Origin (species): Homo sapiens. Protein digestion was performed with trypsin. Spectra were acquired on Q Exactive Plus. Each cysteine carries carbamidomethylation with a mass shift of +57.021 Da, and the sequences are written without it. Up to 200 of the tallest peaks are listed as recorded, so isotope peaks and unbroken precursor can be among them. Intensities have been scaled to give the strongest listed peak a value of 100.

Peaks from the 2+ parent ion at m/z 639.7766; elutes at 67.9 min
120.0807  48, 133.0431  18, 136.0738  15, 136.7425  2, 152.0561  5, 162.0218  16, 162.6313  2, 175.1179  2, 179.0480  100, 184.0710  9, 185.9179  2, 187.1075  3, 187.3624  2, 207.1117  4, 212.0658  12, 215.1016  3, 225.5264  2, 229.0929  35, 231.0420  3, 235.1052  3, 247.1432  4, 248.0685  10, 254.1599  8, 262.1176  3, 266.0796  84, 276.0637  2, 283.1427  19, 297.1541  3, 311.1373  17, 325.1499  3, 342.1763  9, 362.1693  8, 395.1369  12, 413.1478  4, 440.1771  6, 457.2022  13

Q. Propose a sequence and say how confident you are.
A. NNIDVFYFSC, firm, 99%

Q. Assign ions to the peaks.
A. 120.0807 is F immonium | 133.0431 is C(cam) immonium | 136.0738 is Y immonium | 179.0480 is y1 | 187.1075 is int(DV-CO) | 207.1117 is int(FS-CO) | 212.0658 is b2-NH3 | 215.1016 is int(DV) | 229.0929 is b2 | 235.1052 is int(FS) | 247.1432 is int(VF) | 248.0685 is y2-H2O | 266.0796 is y2 | 283.1427 is int(FY-CO) | 311.1373 is int(FY) | 325.1499 is b3-NH3 | 342.1763 is b3 | 362.1693 is int(DVF) | 395.1369 is y3-H2O | 413.1478 is y3 | 440.1771 is b4-NH3 | 457.2022 is b4